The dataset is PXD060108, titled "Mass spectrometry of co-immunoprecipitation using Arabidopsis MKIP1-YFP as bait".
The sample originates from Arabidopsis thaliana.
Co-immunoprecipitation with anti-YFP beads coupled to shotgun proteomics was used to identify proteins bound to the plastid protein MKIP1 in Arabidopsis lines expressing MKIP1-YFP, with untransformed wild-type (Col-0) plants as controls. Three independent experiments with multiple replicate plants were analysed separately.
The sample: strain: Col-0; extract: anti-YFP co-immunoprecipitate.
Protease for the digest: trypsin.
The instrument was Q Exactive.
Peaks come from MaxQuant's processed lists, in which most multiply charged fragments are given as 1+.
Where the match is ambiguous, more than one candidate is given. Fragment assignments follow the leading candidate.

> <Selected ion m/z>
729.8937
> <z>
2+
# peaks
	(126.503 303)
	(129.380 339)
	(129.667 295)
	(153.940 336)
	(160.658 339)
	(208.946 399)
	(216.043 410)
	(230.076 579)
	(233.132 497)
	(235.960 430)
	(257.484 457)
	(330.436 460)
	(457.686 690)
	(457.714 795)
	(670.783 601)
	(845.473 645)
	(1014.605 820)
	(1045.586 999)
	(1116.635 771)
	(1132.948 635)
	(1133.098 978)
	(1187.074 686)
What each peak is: y9 (1045.586); y10 +A (1116.635); b2 +DN (230.076)
Possible sequences:
#1 DNLATSVEELVLR (85%)
Modified residues: none
Elemental formula: C62H107N17O23
Calculated monoisotopic mass: 1457.7726 Da
Share of listed intensity explained: 19%
Bond coverage: 3 of 12
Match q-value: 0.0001
Protein: Protein translocase subunit SECA1, chloroplastic (SECA1, Q9SYI0)
Location: 263-275
Residues whose order the peaks leave open: D1-N2, T5-R13